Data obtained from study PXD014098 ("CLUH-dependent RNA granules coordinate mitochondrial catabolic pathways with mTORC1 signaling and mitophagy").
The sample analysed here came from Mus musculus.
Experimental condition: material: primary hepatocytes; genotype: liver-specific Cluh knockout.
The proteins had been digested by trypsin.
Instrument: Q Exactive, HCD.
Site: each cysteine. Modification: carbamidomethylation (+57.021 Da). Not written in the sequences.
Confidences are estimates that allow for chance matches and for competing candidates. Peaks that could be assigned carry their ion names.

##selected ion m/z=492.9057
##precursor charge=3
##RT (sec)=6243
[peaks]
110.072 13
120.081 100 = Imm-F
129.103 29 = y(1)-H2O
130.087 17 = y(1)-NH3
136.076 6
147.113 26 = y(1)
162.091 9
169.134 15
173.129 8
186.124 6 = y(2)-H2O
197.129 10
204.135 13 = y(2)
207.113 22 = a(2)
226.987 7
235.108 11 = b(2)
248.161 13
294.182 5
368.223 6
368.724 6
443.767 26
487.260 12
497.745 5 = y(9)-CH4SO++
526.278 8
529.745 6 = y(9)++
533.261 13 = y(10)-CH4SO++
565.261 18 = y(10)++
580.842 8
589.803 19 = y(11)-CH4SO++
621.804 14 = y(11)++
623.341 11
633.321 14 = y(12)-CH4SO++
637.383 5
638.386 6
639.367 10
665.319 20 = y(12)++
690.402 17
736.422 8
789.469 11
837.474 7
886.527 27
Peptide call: FSLATM(ox)RDFGMGK
Estimated confidence: fair
Competing matches: FSLATMRDFGM(ox)GK - speculative
Localization is not certain.
Observed mass: 1475.695 Da